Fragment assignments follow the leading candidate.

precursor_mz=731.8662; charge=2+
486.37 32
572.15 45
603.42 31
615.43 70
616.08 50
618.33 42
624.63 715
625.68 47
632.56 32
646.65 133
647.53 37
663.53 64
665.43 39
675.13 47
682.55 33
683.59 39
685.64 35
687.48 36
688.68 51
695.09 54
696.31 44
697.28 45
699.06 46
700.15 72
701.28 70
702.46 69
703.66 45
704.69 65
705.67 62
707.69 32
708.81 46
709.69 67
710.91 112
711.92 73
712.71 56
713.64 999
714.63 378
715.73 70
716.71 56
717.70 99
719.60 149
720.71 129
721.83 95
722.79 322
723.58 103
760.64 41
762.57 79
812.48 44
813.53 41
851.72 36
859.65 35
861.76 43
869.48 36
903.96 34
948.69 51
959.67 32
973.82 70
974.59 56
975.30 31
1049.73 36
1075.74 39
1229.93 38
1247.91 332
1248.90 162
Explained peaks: 663.53 [y5]; 762.57 [y6]; 861.76 [y7]; 948.69 [y8]; 1049.73 [y9]; 1247.91 [y11]; 624.63 [y11^2+]; 683.59 [b7-H2O]; 722.79 [p-H2O^2+]; 1248.90 [y11 iso1]
Peptide call: SQPTTSVVMEEVR
Estimated confidence: almost certain
Modified residues: none; Chemical formula: C60H103N17O23S; Calculated mass: 1461.7133 Da; Precursor error: +3.1 ppm; Bonds covered: 6 of 12; Order not fixed by the main ion series: S1-Q2, P3-T4, M9-R13

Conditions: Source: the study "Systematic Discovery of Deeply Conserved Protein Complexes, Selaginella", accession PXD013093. The specimen is from Selaginella moellendorffii. Sample conditions: run type: fraction series; material: green tissue; extract: native protein extract, size exclusion chromatography; fraction: SEC fraction 20. Protein cleavage by trypsin. Source instrument: Orbitrap Fusion Lumos. MS2 resolution: low (0.5 m/z tolerance).